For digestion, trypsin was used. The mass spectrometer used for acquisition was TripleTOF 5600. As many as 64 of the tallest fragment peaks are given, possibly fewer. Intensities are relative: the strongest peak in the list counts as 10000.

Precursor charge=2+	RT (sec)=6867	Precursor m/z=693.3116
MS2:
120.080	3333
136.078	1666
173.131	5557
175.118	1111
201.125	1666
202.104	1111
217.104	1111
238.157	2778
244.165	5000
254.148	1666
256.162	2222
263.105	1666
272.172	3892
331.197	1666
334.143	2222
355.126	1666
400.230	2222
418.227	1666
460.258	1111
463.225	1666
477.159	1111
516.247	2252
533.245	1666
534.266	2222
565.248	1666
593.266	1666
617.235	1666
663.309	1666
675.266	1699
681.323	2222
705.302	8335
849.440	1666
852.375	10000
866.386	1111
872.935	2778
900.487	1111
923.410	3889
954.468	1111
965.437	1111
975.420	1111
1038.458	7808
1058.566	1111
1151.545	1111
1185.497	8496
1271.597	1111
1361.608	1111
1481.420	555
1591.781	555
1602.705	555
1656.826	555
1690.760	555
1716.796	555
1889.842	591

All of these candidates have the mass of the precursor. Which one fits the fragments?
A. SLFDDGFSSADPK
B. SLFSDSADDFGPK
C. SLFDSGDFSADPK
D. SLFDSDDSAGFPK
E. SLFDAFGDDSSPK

E

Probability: 99%
Assignments:
120.080,imm F
173.131,a2
201.125,b2
244.165,y2
263.105,internal-FD
331.197,y3
418.227,y4
463.225,b4
516.247,b5-H2O
534.266,b5
593.266,y11 2+
663.309,b6-H2O
681.323,b6
705.302,y7
852.375,y8
923.410,y9
1038.458,y10
1185.497,y11